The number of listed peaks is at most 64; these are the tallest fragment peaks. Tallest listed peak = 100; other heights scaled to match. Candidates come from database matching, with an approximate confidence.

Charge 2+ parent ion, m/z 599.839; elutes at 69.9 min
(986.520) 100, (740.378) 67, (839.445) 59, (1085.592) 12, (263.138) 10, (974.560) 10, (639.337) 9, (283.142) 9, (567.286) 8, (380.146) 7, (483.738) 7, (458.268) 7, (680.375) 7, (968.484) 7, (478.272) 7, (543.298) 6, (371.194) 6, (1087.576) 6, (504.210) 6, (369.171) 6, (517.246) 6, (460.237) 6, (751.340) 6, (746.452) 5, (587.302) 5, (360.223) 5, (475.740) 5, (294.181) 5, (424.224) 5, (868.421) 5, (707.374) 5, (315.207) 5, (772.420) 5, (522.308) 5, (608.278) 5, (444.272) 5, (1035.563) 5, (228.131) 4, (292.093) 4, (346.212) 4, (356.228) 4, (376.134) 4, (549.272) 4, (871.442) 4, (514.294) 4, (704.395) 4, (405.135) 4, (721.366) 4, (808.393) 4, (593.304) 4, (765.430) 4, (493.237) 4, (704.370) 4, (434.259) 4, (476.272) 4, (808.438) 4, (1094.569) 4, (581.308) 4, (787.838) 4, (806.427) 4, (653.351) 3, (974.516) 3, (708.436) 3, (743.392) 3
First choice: LVFVTYDLTK
Probability: 0.99
Modifications: none
Elemental formula: C58H91N11O16
Intensity explained: 51%
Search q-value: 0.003
Source protein: DoxX protein (SAMN05444388_10477, A0A1M5M9B8)
Protein positions: 270-279
Peak labels: 986.52 is y8, 740.38 is y6, 839.45 is y7, 1085.59 is y9, 639.34 is y5, 380.15 is int(TYD), 458.27 is y4-H2O, 543.30 is y9++, 360.22 is b3, 346.21 is int(VFV), 476.27 is y4

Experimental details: Sample from Flavobacterium johnsoniae. Conditions of this sample: medium: CYE medium. Enzyme: trypsin. Run on timsTOF Pro.